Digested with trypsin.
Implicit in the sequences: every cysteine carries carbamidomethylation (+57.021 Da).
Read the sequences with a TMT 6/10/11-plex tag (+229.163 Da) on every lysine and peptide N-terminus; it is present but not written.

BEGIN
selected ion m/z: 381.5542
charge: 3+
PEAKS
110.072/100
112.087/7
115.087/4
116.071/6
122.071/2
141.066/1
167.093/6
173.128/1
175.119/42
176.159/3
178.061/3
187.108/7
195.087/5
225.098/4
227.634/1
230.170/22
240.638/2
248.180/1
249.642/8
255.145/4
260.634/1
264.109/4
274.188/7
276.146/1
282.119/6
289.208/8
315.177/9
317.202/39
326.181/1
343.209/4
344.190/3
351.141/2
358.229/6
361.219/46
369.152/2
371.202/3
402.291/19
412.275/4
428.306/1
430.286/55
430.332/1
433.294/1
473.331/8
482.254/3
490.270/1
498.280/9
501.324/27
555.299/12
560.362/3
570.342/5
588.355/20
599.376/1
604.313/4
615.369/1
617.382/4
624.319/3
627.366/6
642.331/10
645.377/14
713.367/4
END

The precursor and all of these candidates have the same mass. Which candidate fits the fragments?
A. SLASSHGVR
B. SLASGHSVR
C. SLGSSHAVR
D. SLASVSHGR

Answer: B

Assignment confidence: 99%
Fragment matches: y1 +R = 175.119 | y2 +V = 274.188 | y3 +S = 361.219 | y4 +H = 498.280 | y4²⁺ = 249.642 | y5 +G = 555.299 | y6 +S = 642.331 | y7 +A = 713.367 | b1 +S = 317.202 | b2 +L = 430.286 | b3 +A = 501.324 | b4 +S = 588.355 | b5 +G = 645.377 | y3-H2O = 343.209 | y3-NH3 = 344.190 | y4-H2O²⁺ = 240.638 | y6-H2O = 624.319 | b2-H2O = 412.275 | b4-H2O = 570.342 | b5-H2O = 627.366 | a1 = 289.208 | a2 = 402.291 | a3 = 473.331 | a4 = 560.362 | a5 = 617.382 | int. GH-CO = 167.093 | int. SV = 187.108 | int. GH = 195.087 | int. HS = 225.098 | int. SGH-H2O = 264.109 | int. SGH = 282.119 | int. SGHS = 369.152 | immonium H = 110.072 | immonium R-NH3 = 112.087 | tag ion = 230.170